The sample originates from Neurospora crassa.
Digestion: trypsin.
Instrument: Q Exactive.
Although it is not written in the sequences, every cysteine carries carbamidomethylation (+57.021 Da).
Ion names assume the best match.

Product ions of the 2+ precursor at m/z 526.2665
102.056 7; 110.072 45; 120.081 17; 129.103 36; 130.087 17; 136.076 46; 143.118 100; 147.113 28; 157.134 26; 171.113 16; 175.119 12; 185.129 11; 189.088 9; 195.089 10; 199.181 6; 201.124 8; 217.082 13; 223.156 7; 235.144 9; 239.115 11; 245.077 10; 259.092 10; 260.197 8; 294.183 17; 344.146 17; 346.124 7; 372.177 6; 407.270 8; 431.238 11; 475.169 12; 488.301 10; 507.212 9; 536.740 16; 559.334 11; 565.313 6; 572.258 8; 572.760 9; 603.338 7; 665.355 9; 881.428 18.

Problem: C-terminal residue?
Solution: It is lysine (K).

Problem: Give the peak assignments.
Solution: 147.113 -> y1 +K; 294.183 -> y2 +F; 407.270 -> y3 +L; 665.355 -> y5 +EE; 881.428 -> y7 +SE; 171.113 -> b2 +GI; 129.103 -> y1-H2O; 130.087 -> y1-NH3; 143.118 -> a2; 346.124 -> int SEE; 372.177 -> int EEL; 475.169 -> int SEEE; 102.056 -> imm E; 120.081 -> imm F

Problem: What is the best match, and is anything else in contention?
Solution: GISEEELFK
Match confidence: firm

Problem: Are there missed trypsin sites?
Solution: No, none.